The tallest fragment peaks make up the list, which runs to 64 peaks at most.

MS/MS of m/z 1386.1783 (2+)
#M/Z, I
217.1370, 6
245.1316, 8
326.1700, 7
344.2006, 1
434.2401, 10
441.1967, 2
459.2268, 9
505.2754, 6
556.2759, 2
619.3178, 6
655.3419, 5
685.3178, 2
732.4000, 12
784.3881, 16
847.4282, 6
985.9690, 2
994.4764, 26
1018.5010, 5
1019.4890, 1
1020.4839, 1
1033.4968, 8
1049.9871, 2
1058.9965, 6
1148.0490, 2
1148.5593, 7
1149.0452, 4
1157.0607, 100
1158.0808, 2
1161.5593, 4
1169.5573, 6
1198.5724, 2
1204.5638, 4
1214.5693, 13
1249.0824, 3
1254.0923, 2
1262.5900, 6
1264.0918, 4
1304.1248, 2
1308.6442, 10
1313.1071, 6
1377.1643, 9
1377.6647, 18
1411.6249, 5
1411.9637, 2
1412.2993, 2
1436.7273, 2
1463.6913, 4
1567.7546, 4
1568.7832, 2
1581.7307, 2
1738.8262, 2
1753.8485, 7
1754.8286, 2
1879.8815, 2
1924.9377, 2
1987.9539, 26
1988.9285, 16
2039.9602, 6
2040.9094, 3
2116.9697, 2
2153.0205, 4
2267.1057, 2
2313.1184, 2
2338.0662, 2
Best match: MIVDPVEPHGEMKFQWDLNAWTK
Assignment confidence: very likely, 90%
Mods: none; Formula: C127H187N31O35S2; Precursor mass error: +6.2 ppm; Bonds covered: 19 of 22; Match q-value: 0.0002; Protein: Transcription intermediary factor 1-beta (TRIM28, Q13263); Residues: 378-400; Protein's organism: Homo sapiens; Observed mass: 2770.342 Da
Peak annotations:
- 1157.0607: y19²⁺
- 994.4764: y16²⁺
- 1987.9539: y16
- 1377.6647: precursor-NH3²⁺
- 784.3881: b7
- 1214.5693: y20²⁺
- 732.4000: y6
- 434.2401: y3
- 1308.6442: y10
- 459.2268: b4
- 1377.1643: precursor-H2O²⁺
- 1033.4968: y8
- 245.1316: b2
- 326.1700: internal PVE
- 1753.8485: y14
- 1148.5593: y19-NH3²⁺
- 2039.9602: b17
- 505.2754: y4
- 217.1370: a2
- 619.3178: y5
- 1169.5573: b20²⁺
- 1313.1071: b22²⁺
- 1262.5900: b21²⁺
- 1058.9965: y17²⁺
- 847.4282: y7
- 1018.5010: b9
- 655.3419: b6
- 1567.7546: y12
- 1161.5593: y9
- 1264.0918: y21²⁺
- 1463.6913: b13
- 1204.5638: b11
- 2153.0205: b18
- 556.2759: b5
- 1049.9871: y17-H2O²⁺
- 441.1967: internal DPVE
- 1148.0490: y19-H2O²⁺
- 1738.8262: b15
- 2313.1184: y19
- 985.9690: y16-NH3²⁺
- 2116.9697: y17
- 1436.7273: y11
- 1924.9377: b16
- 1304.1248: b22-H2O²⁺
- 1254.0923: b21-NH3²⁺
- 2267.1057: b19
- 2338.0662: b20
- 344.2006: b3
- 1020.4839: b17²⁺

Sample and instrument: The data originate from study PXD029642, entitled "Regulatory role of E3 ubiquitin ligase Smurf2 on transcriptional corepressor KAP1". organism=Homo sapiens. Conditions of this sample: strain: HEK293T; material: cells; genotype: FLAG-KAP1 overexpression. The peptides come from proteins digested with trypsin. Data were collected with HCD fragmentation on Q Exactive.